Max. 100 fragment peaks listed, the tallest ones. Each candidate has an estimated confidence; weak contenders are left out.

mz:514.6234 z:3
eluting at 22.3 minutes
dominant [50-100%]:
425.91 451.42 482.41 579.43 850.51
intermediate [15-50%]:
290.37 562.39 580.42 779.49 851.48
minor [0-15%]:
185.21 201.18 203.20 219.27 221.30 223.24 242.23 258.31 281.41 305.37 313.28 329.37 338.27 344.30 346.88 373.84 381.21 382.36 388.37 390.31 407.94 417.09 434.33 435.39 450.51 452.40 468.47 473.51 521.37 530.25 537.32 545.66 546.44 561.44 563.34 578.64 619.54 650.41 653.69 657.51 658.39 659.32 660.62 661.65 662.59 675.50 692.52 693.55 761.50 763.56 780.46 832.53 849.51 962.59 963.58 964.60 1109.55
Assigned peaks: 451.42 [y1]; 850.51 [b5]; 579.43 [y2]; 482.41 [b6^2]; 425.91 [b5^2]; 562.39 [y2-NH3]; 851.48 [b5 M+1]; 779.49 [b4]; 290.37 [y2^2]; 580.42 [y2 M+1]; 346.88 [y3^2]; 963.58 [b6]; 452.40 [y1 M+1]; 434.33 [b1]; 561.44 [y2-H2O]; 390.31 [b4^2]; 692.52 [y3]; 563.34 [y2-NH3 M+1]; 650.41 [b3]; 780.46 [b4 M+1]; 964.60 [b6 M+1]; 693.55 [y3 M+1]; 473.51 [b6-H2O^2]; 382.36 [y4^2]; 763.56 [y4]; 435.39 [b1 M+1]
Peptide: [+304.2054]-ESEEALQK[+304.2054]
Estimated confidence: firm, 99%
Formula: C52[13C]14H112N16[15N]2O23
Calculated mass: 1540.8558 Da
Explained intensity: 82%
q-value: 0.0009
Source protein: Ribosome-binding protein 1 (Rrbp1, F1M853)
Position in protein: 925-932
Residues whose order the peaks leave open: S2-E3

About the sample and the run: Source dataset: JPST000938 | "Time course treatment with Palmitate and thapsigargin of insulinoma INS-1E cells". organism=Rattus rattus. Experimental condition: material: INS-1E insulinoma cells; strain: INS-1E. Protease: trypsin. Instrument: LTQ Orbitrap Velos (fragmentation by CID). Expect fragment mass errors of up to 0.5 m/z.